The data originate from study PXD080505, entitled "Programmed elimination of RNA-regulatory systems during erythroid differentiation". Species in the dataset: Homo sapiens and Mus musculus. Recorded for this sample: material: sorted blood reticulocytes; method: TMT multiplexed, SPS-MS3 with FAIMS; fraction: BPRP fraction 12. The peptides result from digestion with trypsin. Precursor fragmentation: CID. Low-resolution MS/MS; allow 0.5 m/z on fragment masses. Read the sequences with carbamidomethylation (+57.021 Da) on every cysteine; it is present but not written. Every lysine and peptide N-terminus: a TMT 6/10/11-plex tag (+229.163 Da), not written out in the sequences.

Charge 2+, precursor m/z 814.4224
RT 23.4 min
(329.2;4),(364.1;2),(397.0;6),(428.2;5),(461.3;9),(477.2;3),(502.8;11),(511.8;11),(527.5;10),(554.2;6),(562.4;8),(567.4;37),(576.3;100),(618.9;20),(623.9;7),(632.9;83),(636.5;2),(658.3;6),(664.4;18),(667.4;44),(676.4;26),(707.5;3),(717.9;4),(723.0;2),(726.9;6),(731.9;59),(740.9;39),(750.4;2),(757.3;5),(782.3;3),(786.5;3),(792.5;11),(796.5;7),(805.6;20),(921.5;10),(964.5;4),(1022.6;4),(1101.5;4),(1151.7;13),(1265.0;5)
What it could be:
1. VVVHQETEISEE (confidence 0.99)
Monoisotopic mass: 1626.8304 Da | Mass error: -0.1 ppm | Explained intensity: 85% | Bonds covered: 11 of 11 | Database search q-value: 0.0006 | Protein match: Protein 4.1 (Epb41, P48193)
Marked peaks: [(576.3, "b8^2"), (632.9, "b9^2"), (731.9, "b11-H2O^2"), (667.4, "b10-H2O^2"), (740.9, "b11^2"), (567.4, "b8-H2O^2"), (676.4, "b10^2"), (805.6, "precursor-H2O^2"), (664.4, "b4"), (1151.7, "b8"), (511.8, "b7^2"), (502.8, "b7-H2O^2"), (792.5, "b5"), (527.5, "b3"), (921.5, "b6"), (461.3, "b6^2"), (428.2, "b2"), (1022.6, "b7"), (1101.5, "y9"), (964.5, "y8"), (329.2, "b1"), (477.2, "y4"), (364.1, "y3"), (636.5, "a4")]